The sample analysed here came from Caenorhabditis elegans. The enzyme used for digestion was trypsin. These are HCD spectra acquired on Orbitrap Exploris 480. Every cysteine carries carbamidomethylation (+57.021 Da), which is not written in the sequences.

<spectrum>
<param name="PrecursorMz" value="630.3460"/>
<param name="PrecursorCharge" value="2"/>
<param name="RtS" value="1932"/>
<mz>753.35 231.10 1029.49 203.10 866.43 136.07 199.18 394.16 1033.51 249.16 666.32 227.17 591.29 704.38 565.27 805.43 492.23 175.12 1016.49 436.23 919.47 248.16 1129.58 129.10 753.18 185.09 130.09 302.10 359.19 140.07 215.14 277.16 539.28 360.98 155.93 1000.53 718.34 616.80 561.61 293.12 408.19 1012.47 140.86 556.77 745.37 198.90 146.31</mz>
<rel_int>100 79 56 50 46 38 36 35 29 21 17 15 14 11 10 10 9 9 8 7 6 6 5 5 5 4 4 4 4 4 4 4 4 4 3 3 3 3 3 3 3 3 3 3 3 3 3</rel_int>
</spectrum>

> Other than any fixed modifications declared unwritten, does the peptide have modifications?
No.

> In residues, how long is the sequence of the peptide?
11 residues in total.

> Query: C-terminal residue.
Lysine [K].

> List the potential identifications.
* LLNNTIVDETK | near certain

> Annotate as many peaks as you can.
129.10 -> y1-H2O, 130.09 -> y1-NH3, 199.18 -> a2, 227.17 -> b2, 248.16 -> y2, 359.19 -> y3-H2O, 492.23 -> y4, 539.28 -> b5-NH3, 591.29 -> y5, 704.38 -> y6, 805.43 -> y7, 919.47 -> y8, 1016.49 -> y9-NH3, 1033.51 -> y9, 1129.58 -> y10-NH3

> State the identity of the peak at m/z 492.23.
Assignment for m/z 492.23: y4, i.e. the last 4 residues (DETK), charge 1+.

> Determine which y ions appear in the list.
y2, y4, y5, y6, y7, y8 and y9.

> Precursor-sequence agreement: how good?
The m/z should be 630.3457 in theory, so the error is +0.4 ppm.